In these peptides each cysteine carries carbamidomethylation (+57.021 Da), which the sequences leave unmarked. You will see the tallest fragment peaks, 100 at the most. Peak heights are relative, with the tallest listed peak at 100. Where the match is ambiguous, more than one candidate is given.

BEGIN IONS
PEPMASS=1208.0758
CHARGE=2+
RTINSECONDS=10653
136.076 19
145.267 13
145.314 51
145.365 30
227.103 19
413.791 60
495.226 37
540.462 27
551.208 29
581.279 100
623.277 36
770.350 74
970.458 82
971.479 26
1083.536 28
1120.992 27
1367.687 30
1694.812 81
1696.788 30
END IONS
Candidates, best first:
1. AVTGYNDPETGNIISLFQAM[+31.9898]NK (prob. 0.40)
Matched peaks:
| m/z | ion |
|---|---|
| 136.076 | Y immonium |
| 495.226 | y4 |
| 623.277 | y5 |
| 770.350 | y6 |
| 970.458 | y8 |
| 1083.536 | y9 |
| 1367.687 | y12 |
| 1694.812 | y15 |

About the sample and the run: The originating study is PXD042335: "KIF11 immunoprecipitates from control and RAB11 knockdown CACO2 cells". Sample species: Homo sapiens. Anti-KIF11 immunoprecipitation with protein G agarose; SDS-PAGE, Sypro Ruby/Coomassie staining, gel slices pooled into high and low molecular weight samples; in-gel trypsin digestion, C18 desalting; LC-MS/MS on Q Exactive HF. Sample details: strain: Caco2; material: cell lysate immunoprecipitate; genotype: RAB11 knockdown; treatment: anti-KIF11 immunoprecipitation. Proteins were proteolysed with trypsin. For these measurements the instrument was Q Exactive HF and fragmentation was done by HCD.